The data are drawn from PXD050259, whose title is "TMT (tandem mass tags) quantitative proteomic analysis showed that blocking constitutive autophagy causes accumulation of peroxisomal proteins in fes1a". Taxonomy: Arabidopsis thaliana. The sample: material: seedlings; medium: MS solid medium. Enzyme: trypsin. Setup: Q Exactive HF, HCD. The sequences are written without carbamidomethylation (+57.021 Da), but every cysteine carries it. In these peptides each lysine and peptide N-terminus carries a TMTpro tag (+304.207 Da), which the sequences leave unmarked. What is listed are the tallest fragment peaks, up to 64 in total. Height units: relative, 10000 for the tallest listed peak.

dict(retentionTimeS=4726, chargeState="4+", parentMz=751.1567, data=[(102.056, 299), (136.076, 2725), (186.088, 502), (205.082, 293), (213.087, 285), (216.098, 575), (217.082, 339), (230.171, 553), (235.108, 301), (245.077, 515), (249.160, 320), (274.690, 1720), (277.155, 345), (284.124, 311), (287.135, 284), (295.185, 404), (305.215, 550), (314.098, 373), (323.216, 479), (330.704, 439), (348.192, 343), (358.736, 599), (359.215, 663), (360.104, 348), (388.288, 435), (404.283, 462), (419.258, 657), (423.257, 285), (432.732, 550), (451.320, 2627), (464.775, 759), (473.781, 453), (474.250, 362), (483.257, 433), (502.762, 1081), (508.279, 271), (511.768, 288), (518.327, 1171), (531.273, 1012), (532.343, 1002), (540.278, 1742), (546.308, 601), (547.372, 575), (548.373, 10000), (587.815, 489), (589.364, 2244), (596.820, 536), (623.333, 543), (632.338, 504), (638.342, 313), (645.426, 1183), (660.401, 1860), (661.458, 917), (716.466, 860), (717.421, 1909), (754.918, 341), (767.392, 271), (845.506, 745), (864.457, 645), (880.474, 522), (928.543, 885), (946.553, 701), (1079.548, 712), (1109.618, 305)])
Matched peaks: {"y1 +K": 451.320, "y2 +P": 548.373, "y2++": 274.690, "y3 +L": 661.458, "b1 +N": 419.258, "b2 +V": 518.327, "b3 +A": 589.364, "b4 +A": 660.401, "b5 +G": 717.421, "b6 +M[+15.9949]": 864.457, "b9 +TGG": 1079.548, "int. TGG": 216.098, "int. DT": 217.082, "int. AY": 235.108, "int. DE": 245.077, "int. YL-CO": 249.160, "int. YL": 277.155, "int. LAY": 348.192, "int. DED": 360.104, "E immonium": 102.056, "Y immonium": 136.076, "intact tag": 305.215}
Sequence: NVAAGM[+15.9949]TGGLAYLLDEDDTLLPK
ID confidence: 0.90
Monoisotopic mass: 3000.5975 Da; Cleavages seen: 10 of 22; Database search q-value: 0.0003; Neutral mass: 3000.598 Da